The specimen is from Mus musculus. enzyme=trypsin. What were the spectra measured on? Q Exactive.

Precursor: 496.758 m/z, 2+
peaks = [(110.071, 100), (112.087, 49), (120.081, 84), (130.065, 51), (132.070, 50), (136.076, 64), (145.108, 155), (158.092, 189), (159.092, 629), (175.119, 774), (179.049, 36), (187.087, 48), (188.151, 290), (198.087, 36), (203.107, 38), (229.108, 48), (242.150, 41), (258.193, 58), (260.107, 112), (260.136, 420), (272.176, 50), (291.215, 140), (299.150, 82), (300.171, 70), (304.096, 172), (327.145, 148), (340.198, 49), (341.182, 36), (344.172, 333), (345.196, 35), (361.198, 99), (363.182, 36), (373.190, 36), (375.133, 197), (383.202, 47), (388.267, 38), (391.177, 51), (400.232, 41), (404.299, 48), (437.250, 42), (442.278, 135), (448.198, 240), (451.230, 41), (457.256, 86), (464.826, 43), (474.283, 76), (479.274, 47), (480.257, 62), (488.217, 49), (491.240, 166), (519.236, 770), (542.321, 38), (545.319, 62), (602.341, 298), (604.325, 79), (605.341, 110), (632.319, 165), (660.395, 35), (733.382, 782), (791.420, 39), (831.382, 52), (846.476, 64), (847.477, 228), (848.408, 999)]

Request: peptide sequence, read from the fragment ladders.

The precursor m/z of 496.758 at charge 2+ translates to a neutral mass of 991.501 Da.

y series, read from the C-terminus, beginning at water plus a proton (19.018):
y1 175.119: +156.101 = R
y2 361.198: +186.079 = W
y3 474.283: +113.085 = L/I
y4 545.319: +71.036 = A
y5 602.341: +57.022 = G
y6 733.382: +131.041 = M
Between the last y ion and the whole peptide (MH+): 259.13 = D with the terminal +144.10

b ions read from the N-terminal end; the starting point is a proton (1.007):
b1 260.136: +259.129 = D with the terminal +144.10
b2 391.177: +131.041 = M
b3 448.198: +57.021 = G
b4 519.236: +71.038 = A
b5 632.319: +113.083 = L/I
Gap between the last b ion and the whole peptide (MH+, less water): 342.18 = a gap consistent with R + W

Peptide: (itraq4)-DMGALWR | calculated mass: 991.503 Da. The mass differences alone cannot distinguish L from I.

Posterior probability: 0.99
Peaks accounted for:
imm. R-NH3 112.087
cleaved tag 145.108
y1-NH3 158.092
imm. W 159.092
y1 175.119
int. GAL 242.150
int. MGA 260.107
b1 260.136
int. LW-CO 272.176
int. LW 300.171
y2-NH3 344.172
y2 361.198
a2 363.182
int. MGAL 373.190
b2 391.177
b3 448.198
y3-NH3 457.256
y3 474.283
a4 491.240
b4 519.236
y4 545.319
y5 602.341
a5 604.325
b5 632.319
y6 733.382